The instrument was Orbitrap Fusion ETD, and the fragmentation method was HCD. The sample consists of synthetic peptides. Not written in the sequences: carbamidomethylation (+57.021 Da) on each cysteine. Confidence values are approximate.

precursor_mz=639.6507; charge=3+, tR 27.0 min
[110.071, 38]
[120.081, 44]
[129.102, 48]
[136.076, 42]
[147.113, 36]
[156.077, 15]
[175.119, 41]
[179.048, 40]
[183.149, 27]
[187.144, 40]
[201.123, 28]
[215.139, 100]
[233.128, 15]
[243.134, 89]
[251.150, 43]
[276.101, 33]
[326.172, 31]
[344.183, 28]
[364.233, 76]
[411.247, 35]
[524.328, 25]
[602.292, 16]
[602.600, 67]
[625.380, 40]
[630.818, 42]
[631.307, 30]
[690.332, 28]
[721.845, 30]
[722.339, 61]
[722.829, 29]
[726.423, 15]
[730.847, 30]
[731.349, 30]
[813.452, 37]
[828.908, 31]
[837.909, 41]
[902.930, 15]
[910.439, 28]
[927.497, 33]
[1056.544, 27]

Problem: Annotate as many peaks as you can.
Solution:
175.12: y1 +R
411.25: y3 +HV
524.33: y4 +L
625.38: y5 +T
726.42: y6 +T
813.45: y7 +S
927.50: y8 +N
1056.54: y9 +E
602.29: y10²⁺ +M[+15.9949]
730.85: y12²⁺ +QE
837.91: y14²⁺ +TI
243.13: b2 +IE
344.18: b3 +T
721.85: y12-H2O²⁺
722.34: y12-NH3²⁺
828.91: y14-H2O²⁺
326.17: b3-H2O
215.14: a2
251.15: internal LH
110.07: imm. H
722.83: y12-NH3²⁺ 13C
731.35: y12²⁺ 13C

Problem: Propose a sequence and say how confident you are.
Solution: IETIQEM[+15.9949]ENSTTLHVR
Estimated probability: 99%

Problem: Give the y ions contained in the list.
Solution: y1, y3, y4, y5, y6, y7, y8, y9, y10, y12 and y14.